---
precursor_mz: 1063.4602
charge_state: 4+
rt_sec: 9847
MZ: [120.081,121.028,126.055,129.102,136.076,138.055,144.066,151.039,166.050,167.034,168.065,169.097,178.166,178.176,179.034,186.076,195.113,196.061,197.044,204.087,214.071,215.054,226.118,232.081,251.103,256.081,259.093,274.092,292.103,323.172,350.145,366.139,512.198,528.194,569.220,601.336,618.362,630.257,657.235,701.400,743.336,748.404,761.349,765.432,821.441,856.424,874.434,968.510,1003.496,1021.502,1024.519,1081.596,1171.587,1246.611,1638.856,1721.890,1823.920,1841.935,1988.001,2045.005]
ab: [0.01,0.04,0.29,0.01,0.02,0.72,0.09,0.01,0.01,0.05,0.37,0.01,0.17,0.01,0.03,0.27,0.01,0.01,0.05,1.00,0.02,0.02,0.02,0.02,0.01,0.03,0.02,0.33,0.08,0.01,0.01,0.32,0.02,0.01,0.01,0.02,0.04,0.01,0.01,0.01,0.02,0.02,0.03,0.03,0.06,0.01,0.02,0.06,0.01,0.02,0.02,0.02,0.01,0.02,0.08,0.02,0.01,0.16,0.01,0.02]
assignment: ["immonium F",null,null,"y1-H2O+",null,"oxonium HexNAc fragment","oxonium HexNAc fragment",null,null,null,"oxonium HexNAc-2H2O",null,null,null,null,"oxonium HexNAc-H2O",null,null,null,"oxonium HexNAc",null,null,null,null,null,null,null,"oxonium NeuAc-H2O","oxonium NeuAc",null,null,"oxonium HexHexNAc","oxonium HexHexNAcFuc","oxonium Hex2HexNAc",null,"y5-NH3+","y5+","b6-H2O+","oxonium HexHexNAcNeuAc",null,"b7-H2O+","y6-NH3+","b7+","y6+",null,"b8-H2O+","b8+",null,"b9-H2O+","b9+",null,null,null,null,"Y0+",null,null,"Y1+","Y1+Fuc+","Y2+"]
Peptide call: MTQESALIFPFLNK with an N-glycan of about 2612 Da, composition not settled (prob. 90%)

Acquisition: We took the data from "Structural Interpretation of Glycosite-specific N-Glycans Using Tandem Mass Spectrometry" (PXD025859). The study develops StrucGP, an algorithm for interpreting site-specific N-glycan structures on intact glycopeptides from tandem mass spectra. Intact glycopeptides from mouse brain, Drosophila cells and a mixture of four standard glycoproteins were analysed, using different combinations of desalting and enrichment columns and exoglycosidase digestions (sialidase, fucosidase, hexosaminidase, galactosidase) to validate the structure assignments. Digest: trypsin. Precursors were fragmented using HCD; instrument: Orbitrap Fusion Lumos.